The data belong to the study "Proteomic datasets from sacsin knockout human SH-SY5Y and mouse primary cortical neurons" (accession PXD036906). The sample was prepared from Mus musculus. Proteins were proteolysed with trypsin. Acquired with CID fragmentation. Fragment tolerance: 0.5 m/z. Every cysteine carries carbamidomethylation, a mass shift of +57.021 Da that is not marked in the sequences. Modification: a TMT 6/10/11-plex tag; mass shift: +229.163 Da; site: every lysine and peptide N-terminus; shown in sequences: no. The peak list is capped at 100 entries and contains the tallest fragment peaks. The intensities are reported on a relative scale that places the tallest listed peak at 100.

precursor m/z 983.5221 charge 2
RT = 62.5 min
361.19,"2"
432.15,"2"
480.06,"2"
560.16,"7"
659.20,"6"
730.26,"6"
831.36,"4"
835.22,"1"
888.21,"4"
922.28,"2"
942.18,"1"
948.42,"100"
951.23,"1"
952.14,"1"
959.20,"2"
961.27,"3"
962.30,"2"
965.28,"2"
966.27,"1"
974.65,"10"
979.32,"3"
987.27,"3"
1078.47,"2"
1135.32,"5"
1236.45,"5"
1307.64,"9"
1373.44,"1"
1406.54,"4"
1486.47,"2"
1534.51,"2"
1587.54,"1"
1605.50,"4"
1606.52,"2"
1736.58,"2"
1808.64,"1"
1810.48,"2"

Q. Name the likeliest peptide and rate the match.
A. MAQVATGVGSNQITFGR (near certain, 99%)

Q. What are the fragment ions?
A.
- 432.15: b2
- 480.06: y4
- 560.16: b3
- 659.20: b4
- 730.26: b5
- 831.36: b6
- 835.22: y7
- 888.21: b7
- 922.28: y8
- 961.27: y9-H2O
- 974.65: precursor-H2O++
- 979.32: y9
- 987.27: b8
- 1135.32: y11
- 1236.45: y12
- 1307.64: y13
- 1373.44: b12
- 1406.54: y14
- 1605.50: y16
- 1606.52: y16 M+1

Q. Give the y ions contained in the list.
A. y4, y7, y8, y9, y11, y12, y13, y14 and y16.